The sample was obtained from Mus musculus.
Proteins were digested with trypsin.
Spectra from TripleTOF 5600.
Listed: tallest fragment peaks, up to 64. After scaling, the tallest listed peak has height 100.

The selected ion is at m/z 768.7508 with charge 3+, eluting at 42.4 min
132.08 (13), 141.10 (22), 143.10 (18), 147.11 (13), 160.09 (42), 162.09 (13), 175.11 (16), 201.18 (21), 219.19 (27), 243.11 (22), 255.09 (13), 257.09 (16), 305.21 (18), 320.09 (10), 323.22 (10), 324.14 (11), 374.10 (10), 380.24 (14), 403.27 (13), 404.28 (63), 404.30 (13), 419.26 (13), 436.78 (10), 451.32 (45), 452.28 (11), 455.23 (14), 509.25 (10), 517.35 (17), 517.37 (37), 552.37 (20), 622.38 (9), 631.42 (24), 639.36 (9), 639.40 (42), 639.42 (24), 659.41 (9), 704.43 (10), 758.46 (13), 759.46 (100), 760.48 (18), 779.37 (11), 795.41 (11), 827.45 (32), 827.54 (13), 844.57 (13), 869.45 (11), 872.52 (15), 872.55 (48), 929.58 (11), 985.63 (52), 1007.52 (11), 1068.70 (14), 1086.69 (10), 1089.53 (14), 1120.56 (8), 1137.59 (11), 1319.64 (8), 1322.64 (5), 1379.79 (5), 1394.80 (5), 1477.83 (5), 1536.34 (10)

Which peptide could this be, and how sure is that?
  [iTRAQ8plex]-VINQILTEM[Oxidation]DGMSTK[iTRAQ8plex], probability 0.85
  [iTRAQ8plex]-VINQILTEMDGM[Oxidation]STK[iTRAQ8plex], probability 0.10
The doubt is over which residue is modified.

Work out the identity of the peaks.
759.46 b4 | 404.28 b1 | 985.63 b6 | 872.55 b5 | 451.32 y1 | 639.40 y3 | 517.37 b2 | 827.45 y5 | 243.11 int NQ | 552.37 y2 | 1089.53 y7 | 320.09 int M[Oxidation]DG | 1086.69 b7 | 622.38 y3-NH3 | 1319.64 y9

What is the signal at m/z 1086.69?
mz=1086.69; ion=b7; description=the first 7 residues (VINQILT), charge 1+

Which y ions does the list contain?
y1, y2, y3, y5, y7 and y9.

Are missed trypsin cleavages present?
None.